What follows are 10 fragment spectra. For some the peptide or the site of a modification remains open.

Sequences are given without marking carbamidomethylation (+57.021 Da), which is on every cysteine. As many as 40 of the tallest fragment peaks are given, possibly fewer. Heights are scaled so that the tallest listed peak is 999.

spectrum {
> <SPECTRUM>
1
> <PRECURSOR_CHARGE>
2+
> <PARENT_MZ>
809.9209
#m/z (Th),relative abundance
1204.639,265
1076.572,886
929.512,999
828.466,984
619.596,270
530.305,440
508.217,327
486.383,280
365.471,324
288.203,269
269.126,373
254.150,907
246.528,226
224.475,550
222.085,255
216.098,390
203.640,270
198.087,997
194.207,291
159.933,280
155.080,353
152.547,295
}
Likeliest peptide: QAGGTQFTGGALGAAVRG (fairly high)
Theoretical neutral mass: 1617.8223 Da
Matched intensity: 48%
Cleavages seen: 5 of 17
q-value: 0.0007
Observed mass: 1617.827 Da
Matched peaks: 198.09 internal GGT-H2O, 216.10 internal GGT, 530.31 y_6, 828.47 y_10, 929.51 y_11, 1076.57 y_12, 1204.64 y_13

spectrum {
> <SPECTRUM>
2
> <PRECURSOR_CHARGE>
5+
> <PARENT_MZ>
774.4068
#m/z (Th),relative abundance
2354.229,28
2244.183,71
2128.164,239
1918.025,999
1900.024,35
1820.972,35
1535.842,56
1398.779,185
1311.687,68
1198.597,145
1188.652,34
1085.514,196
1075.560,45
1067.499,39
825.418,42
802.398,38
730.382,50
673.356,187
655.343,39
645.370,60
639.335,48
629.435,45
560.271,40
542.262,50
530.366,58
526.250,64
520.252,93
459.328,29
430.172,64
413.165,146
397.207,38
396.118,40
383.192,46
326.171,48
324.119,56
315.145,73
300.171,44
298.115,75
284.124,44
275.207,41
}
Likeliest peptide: YLGPEIPAEDLLWQDPIPAVDHPLIDESDVAALKK (fairly high)
Theoretical neutral mass: 3866.9982 Da
Matched intensity: 88%
Cleavages seen: 16 of 34
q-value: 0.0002
Observed mass: 3866.998 Da
Matched peaks: 275.21 y_2, 284.12 internal GPE, 300.17 internal LW, 315.15 internal WQ, 326.17 internal DPI, 383.19 internal PAVD, 397.21 internal LGPE, 413.17 internal PAED, 430.17 internal WQD, 459.33 y_4, 520.25 internal PAVDH, 526.25 internal PAEDL, 530.37 y_5, 542.26 b_5-H2O, 560.27 b_5, 629.44 y_6, 639.34 internal PAEDLL, 655.34 b_6-H2O, 673.36 b_6, 1067.50 b_10-H2O, 1075.56 y_10, 1085.51 b_10, 1188.65 y_11, 1198.60 b_11, 1311.69 b_12, 1398.78 y_13, 1535.84 y_14, 1820.97 y_17, 1900.02 y_18-H2O, 1918.03 y_18, 2128.16 y_20, 2354.23 y_22-NH3

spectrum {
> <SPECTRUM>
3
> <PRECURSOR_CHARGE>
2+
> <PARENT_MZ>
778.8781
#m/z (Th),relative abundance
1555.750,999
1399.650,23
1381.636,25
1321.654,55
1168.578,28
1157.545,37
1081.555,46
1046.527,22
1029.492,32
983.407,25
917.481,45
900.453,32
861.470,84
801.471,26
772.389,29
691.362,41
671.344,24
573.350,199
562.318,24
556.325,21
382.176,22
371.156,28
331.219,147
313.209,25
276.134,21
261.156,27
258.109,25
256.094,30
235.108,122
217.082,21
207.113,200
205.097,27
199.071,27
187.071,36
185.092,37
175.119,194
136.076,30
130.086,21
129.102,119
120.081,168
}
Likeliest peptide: ADTTSGYGIETSLNK (fairly high)
Theoretical neutral mass: 1555.7366 Da
Matched intensity: 15%
Cleavages seen: 7 of 14
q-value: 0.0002
Observed mass: 1555.742 Da
Matched peaks: 129.10 y_1-H2O, 130.09 y_1-NH3, 136.08 Imm-Y, 187.07 b_2, 261.16 y_2, 371.16 b_4-H2O, 562.32 y_5, 691.36 y_6, 861.47 y_8, 1081.56 y_10, 1168.58 y_11
Likely also present: SFFGAEQTDIERR [z=2] - 175.12 y_1, 235.11 b_2, 331.22 y_2, 382.18 b_3, 573.35 y_4, 917.48 y_7, 983.41 b_9, 1046.53 y_8, 1321.65 y_11, 1381.64 b_12

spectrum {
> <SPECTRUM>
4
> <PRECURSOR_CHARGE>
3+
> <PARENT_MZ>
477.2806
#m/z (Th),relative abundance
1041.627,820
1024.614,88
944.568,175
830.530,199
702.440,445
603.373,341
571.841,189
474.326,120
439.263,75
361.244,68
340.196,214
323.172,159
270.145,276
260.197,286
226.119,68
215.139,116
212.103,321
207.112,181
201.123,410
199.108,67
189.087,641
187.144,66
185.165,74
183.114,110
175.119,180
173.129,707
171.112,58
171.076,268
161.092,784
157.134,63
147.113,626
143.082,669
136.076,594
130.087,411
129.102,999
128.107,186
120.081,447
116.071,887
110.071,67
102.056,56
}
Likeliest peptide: STVTPNKVELTLK (high)
Theoretical neutral mass: 1428.8188 Da
Matched intensity: 71%
Cleavages seen: 11 of 12
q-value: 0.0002
Observed mass: 1428.820 Da
Matched peaks: 102.06 Imm-E, 129.10 y_1-H2O, 130.09 y_1-NH3, 147.11 y_1, 161.09 a_2, 171.08 b_2-H2O, 171.11 internal TP-CO, 173.13 internal TV-CO, 183.11 internal TV-H2O, 187.14 internal LT-CO, 189.09 b_2, 199.11 internal TP, 201.12 internal TV, 212.10 internal PN, 215.14 internal LT, 260.20 y_2, 270.15 b_3-H2O, 340.20 internal PNK, 361.24 y_3, 439.26 internal PNKV, 474.33 y_4, 571.84 y_10^2, 603.37 y_5, 702.44 y_6, 830.53 y_7, 944.57 y_8, 1024.61 y_9-NH3, 1041.63 y_9

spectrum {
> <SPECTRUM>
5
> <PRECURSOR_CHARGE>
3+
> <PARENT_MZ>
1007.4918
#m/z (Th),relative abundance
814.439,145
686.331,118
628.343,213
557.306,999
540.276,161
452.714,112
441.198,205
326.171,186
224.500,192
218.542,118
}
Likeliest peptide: ETIDVQPLDTFETTTTNGTAASVAPAQNK (low)
Observed mass: 3019.454 Da
Matched peaks: 326.17 b_3-H2O, 441.20 b_4-H2O, 540.28 b_5-H2O, 557.31 y_5, 628.34 y_6, 686.33 b_6, 814.44 y_8

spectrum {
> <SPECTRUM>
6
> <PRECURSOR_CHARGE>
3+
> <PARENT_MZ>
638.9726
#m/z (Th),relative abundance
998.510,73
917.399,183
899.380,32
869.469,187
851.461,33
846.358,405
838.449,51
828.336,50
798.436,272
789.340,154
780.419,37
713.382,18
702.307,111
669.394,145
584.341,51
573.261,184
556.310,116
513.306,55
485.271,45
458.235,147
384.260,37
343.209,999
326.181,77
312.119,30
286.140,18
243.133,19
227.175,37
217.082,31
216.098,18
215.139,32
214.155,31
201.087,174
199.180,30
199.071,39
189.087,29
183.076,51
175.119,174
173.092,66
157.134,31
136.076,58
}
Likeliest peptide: DGLKAALEAEAGSEDDPAR (high)
Theoretical neutral mass: 1913.8967 Da
Matched intensity: 90%
Cleavages seen: 14 of 18
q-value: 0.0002
Observed mass: 1913.896 Da
Matched peaks: 173.09 internal EA-CO, 175.12 y_1, 183.08 internal EA-H2O, 189.09 internal SE-CO, 199.07 internal SE-H2O, 201.09 internal EA, 215.14 internal LE-CO, 216.10 internal AGS, 217.08 internal SE, 243.13 internal LE, 286.14 b_3, 326.18 y_3-NH3, 343.21 y_3, 384.26 internal LKAA, 458.24 y_4, 485.27 b_5, 556.31 b_6, 573.26 y_5, 669.39 b_7, 702.31 y_6, 780.42 b_8-H2O, 789.34 y_7, 798.44 b_8, 846.36 y_8, 851.46 b_9-H2O, 869.47 b_9, 899.38 y_9-H2O, 917.40 y_9, 998.51 b_10

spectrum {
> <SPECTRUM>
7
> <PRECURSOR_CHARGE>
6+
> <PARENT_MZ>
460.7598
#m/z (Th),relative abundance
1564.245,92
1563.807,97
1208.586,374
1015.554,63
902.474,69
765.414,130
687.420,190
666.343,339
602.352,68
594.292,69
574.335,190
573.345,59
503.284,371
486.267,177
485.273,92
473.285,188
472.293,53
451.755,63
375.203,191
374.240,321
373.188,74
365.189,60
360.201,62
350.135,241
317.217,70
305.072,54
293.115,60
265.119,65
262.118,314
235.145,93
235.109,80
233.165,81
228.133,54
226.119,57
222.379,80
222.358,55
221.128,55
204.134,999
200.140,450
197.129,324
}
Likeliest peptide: LAKFNIKPVFTENKNIHVYEGIGK (fairly high)
Theoretical neutral mass: 2758.5170 Da
Matched intensity: 70%
Cleavages seen: 10 of 23
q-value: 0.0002
Observed mass: 2758.515 Da
Matched peaks: 197.13 internal PV, 200.14 internal AK, 204.13 y_2, 228.13 internal NI, 262.12 internal FN, 265.12 internal YE-CO, 293.12 internal YE, 317.22 y_3, 350.14 internal YEG, 374.24 y_4, 375.20 internal FNI, 472.29 internal KPVF, 485.27 y_5-H2O, 503.28 y_5, 574.34 b_5, 666.34 y_6, 687.42 b_6, 765.41 y_7, 902.47 y_8, 1015.55 y_9

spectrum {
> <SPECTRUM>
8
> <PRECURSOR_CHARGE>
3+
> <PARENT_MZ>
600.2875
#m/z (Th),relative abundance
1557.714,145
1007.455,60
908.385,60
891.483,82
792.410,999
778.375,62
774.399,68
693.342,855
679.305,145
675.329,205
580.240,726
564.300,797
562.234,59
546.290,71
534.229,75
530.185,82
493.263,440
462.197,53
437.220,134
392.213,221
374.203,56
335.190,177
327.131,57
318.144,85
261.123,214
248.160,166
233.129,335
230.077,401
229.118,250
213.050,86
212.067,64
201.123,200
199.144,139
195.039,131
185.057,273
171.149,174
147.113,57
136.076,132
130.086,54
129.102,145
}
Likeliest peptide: DNPYGFDVVVEATGSTK (high)
Theoretical neutral mass: 1797.8421 Da
Matched intensity: 89%
Cleavages seen: 11 of 16
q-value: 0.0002
Observed mass: 1797.841 Da
Matched peaks: 129.10 y_1-H2O, 130.09 y_1-NH3, 136.08 Imm-Y, 147.11 y_1, 171.15 internal VV-CO, 199.14 internal VV, 201.12 internal VE-CO, 212.07 b_2-H2O, 213.05 b_2-NH3, 229.12 internal VE, 230.08 b_2, 233.13 internal PY-CO, 248.16 y_2, 261.12 internal PY, 318.14 internal PYG, 327.13 b_3, 335.19 y_3, 374.20 y_4-H2O, 392.21 y_4, 493.26 y_5, 530.19 b_5-NH3, 546.29 y_6-H2O, 564.30 y_6, 580.24 internal PYGFD, 675.33 y_7-H2O, 679.31 internal PYGFDV, 693.34 y_7, 774.40 y_8-H2O, 792.41 y_8, 891.48 y_9, 908.39 b_8, 1007.46 b_9

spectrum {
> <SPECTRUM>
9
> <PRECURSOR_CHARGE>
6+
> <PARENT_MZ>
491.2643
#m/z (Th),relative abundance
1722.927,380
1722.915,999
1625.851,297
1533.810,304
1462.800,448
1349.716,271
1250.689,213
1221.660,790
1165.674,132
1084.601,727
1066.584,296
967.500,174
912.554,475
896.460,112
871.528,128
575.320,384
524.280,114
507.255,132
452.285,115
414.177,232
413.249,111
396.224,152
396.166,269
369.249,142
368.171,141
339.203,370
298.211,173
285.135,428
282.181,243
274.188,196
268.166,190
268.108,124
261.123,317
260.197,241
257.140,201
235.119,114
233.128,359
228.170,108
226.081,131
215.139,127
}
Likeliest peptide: VAPALNQIEFHPYLQHGDLLAFHRR (fairly high)
Theoretical neutral mass: 2941.5464 Da
Matched intensity: 70%
Cleavages seen: 10 of 24
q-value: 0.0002
Observed mass: 2941.542 Da
Matched peaks: 233.13 internal PY-CO, 235.12 internal HP, 257.14 internal FH-CO, 261.12 internal PY, 268.17 b_3, 282.18 internal PAL, 285.14 internal FH, 298.21 internal LLA, 339.20 b_4, 396.17 internal EFH-H2O, 396.22 internal PALN, 414.18 internal EFH, 452.29 b_5, 524.28 internal PALNQ, 912.55 y_7, 1066.58 y_9-H2O, 1084.60 y_9, 1221.66 y_10, 1349.72 y_11, 1462.80 y_12, 1625.85 y_13, 1722.92 y_14

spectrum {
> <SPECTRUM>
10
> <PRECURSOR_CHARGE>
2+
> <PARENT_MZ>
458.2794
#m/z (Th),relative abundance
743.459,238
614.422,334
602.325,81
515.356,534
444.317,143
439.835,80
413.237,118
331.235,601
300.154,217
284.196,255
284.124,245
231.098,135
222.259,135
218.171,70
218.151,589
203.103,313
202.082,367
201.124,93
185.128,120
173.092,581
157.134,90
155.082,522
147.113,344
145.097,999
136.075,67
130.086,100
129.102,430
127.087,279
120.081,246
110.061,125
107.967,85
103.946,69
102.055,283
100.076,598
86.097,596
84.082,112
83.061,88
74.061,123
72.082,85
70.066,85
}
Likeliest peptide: ATEVAIIAK (high)
Theoretical neutral mass: 914.5437 Da
Matched intensity: 78%
Cleavages seen: 7 of 8
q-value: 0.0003
Observed mass: 914.544 Da
Matched peaks: 72.08 Imm-V, 74.06 Imm-T, 84.08 Imm-K-NH3, 86.10 Imm-L/I, 102.06 Imm-E, 129.10 y_1-H2O, 130.09 y_1-NH3, 145.10 a_2, 147.11 y_1, 155.08 b_2-H2O, 157.13 internal AI-CO, 173.09 b_2, 185.13 internal AI, 201.12 y_2-NH3, 203.10 internal TE-CO, 218.15 y_2, 231.10 internal TE, 284.12 b_3-H2O, 284.20 internal VAI, 300.15 internal EVA, 331.24 y_3, 413.24 internal EVAI, 444.32 y_4, 515.36 y_5, 614.42 y_6, 743.46 y_7

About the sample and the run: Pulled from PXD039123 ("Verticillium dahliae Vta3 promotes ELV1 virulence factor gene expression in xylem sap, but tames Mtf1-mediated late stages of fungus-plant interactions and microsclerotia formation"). Organism(s): Verticillium dahliae JR2. The study examines how the transcription factor Vta3 of the tomato wilt fungus Verticillium dahliae controls virulence genes and the regulator Mtf1. For proteomics, GFP-Trap pull-downs from the wild type, a free-GFP strain and a Vta3-GFP strain tested whether Mtf1 co-purifies with Vta3. Protease: trypsin. Instrument used: Q Exactive HF. Note that fragments of known charge are reported as if singly charged.